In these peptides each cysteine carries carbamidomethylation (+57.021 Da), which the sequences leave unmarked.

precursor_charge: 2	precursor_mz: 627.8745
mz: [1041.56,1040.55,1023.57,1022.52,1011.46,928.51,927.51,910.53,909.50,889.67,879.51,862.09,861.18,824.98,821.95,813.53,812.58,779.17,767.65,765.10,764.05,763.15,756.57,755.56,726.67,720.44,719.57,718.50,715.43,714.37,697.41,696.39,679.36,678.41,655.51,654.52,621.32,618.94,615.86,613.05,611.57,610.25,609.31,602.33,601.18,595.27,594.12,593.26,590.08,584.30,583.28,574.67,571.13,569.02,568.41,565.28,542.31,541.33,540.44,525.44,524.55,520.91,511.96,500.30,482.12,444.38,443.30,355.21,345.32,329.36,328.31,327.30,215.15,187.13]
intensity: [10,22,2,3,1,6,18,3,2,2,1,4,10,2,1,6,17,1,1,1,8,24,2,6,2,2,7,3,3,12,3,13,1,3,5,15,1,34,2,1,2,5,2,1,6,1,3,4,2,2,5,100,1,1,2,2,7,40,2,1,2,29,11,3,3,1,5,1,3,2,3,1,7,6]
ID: TILDGTLPVGLR - 0.99
Intensity explained: 57%
Backbone bonds with an ion: 7 of 11
Neutral mass: 1253.734 Da
Stretches of unproven order: T1-I2, P8-V9, G10-R12
Peak identities: a2 187.13, b2 215.15, y3 345.32, b4 443.30, b5-H2O 482.12, b5 500.30, y10-H2O^2 511.96, y10^2 520.91, y5 541.33, y5+i 542.31, b6-H2O 583.28, b6-H2O+i 584.30, b6 601.18, b6+i 602.33, prec-H2O^2 618.94, y6 654.52, y6+i 655.51, b7-H2O 696.39, b7-H2O+i 697.41, b7 714.37, b7+i 715.43, y7 755.56, y7+i 756.57, y8 812.58, y8+i 813.53, y9 927.51, y9+i 928.51, y10-H2O 1022.52, y10 1040.55, y10+i 1041.56

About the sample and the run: Origin (species): Magallana gigas. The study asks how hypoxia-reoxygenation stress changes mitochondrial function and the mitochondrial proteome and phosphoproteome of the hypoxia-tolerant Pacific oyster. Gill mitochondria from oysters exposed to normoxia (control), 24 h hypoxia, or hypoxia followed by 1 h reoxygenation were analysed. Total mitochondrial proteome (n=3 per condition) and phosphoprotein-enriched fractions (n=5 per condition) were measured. Sample conditions: material: gill mitochondria; extract: phosphoprotein-enriched mitochondrial proteins. The protease used was trypsin. MS2 resolution: low (0.5 m/z tolerance).